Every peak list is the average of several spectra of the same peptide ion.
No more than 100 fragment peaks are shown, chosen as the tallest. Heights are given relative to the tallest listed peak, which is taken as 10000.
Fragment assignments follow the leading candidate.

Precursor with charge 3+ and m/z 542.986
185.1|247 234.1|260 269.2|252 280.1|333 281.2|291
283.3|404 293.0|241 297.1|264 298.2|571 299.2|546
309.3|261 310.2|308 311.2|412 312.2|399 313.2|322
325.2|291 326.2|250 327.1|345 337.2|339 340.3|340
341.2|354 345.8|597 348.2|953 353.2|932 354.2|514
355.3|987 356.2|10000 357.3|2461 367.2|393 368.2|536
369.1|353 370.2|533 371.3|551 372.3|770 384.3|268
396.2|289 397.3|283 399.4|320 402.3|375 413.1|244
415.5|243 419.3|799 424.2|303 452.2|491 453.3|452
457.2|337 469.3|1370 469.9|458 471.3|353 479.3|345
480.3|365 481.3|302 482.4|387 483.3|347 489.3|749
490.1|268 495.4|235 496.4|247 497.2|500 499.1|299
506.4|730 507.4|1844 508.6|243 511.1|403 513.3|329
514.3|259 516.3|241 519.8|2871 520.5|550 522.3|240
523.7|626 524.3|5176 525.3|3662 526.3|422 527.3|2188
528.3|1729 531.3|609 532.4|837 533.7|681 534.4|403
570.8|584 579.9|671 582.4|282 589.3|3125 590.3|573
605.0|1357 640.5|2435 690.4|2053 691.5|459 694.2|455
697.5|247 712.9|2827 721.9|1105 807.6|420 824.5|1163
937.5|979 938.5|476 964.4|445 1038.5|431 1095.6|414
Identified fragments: y2+ +SK 234.1; y3+ +N 348.2; y4+ +A 419.3; y5+ +I 532.4; y6+ +G 589.3; y7+ +T 690.4; y11++ 579.9; y14++ +GNI 721.9; b2+ +AL 185.1; b4+ +GN 356.2; b5+ +I 469.3; b6+ +I 582.4; b8+ +EI 824.5; b9+ +I 937.5; b10++ +T 519.8; b11+ +G 1095.6; b12++ +I 605.0; b13++ +A 640.5; y14-H2O++ 712.9; b4+ iso1 357.3; y6+ iso1 590.3; y7+ iso1 691.5; b9+ iso1 938.5
Candidate: ALGNIIEIITGIANSK
Conf.: 0.99
Monoisotopic mass: 1625.9352 Da
Residues whose order the peaks leave open: A1-L2, G3-N4, E7-I8, S15-K16

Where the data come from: The sample comes from Schizosaccharomyces pombe. Tandem mass spectra were obtained by CID. Expect fragment mass errors of up to 0.5 m/z.